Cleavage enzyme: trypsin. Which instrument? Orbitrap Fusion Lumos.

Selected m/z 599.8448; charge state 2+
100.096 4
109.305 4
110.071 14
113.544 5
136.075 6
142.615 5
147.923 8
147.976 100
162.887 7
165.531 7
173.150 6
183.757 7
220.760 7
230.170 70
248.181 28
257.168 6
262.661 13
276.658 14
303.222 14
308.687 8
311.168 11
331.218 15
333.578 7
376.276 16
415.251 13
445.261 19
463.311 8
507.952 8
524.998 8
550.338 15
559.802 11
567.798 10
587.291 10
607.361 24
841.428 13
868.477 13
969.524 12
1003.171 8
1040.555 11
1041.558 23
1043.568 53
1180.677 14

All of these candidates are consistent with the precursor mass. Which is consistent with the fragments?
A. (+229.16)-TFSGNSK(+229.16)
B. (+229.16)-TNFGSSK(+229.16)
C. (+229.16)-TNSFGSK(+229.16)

B fits best. For the b and y ions, the match counts are 4 for A, 7 for B and 5 for C.

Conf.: 0.99
Annotation:
ion	m/z
cleaved tag	230.170
a(1)+	303.222
b(1)+	331.218
y(1)+	376.276
b(2)+	445.261
y(2)+	463.311
y(3)+	550.338
y(4)+	607.361
y(6)+	868.477